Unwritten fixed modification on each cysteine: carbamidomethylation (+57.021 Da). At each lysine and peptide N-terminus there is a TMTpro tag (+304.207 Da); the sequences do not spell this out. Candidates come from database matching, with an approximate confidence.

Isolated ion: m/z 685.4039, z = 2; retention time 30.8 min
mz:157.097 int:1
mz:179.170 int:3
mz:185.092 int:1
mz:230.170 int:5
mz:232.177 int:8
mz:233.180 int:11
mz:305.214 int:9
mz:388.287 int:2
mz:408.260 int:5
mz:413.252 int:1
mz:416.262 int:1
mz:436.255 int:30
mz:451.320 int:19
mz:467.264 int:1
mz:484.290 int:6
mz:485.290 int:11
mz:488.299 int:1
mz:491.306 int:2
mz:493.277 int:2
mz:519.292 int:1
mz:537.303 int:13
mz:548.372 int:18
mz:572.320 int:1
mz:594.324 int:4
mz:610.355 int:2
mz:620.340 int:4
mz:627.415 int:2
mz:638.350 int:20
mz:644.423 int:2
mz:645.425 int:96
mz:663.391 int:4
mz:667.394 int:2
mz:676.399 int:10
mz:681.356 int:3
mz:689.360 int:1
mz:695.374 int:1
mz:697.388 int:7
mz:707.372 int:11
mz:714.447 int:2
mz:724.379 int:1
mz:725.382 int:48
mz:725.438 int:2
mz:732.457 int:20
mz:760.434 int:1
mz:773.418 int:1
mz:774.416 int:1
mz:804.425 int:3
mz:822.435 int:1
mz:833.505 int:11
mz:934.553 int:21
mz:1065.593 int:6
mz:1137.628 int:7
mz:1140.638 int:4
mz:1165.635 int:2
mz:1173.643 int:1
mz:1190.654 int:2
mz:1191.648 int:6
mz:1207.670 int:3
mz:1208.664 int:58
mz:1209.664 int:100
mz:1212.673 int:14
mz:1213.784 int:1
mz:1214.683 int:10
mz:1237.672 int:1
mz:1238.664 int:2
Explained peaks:
y(1) +K	451.320
y(2) +P	548.372
y(3) +P	645.425
y(4) +S	732.457
y(5) +T	833.505
y(6) +T	934.553
b(1) +M	436.255
b(2) +T	537.303
b(3) +T	638.350
b(4) +S	725.382
b(5) +P	822.435
y(3)-H2O	627.415
y(4)-H2O	714.447
b(2)-H2O	519.292
b(3)-H2O	620.340
b(4)-H2O	707.372
b(5)-H2O	804.425
a(1)	408.260
a(3)	610.355
a(4)	697.388
precursor-H2O++	676.399
int SP-CO	157.097
int SP	185.092
cleaved tag	305.214
Top hit: MTTSPPK
Confidence in the match: 99%
Next best: nothing close
Calculated monoisotopic mass: 1368.7932 Da
Precursor mass error: +0.0 ppm
Backbone bonds with an ion: 6 of 6
Protein's organism: Mus musculus
Measured neutral mass: 1368.793 Da

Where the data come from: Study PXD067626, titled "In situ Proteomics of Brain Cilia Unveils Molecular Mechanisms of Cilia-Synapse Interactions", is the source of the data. Species sampled: Mus musculus. Experimental condition: extract: streptavidin-enriched biotinylated proteins; fraction: fraction 8. The protease here was trypsin. Fragmentation technique: HCD.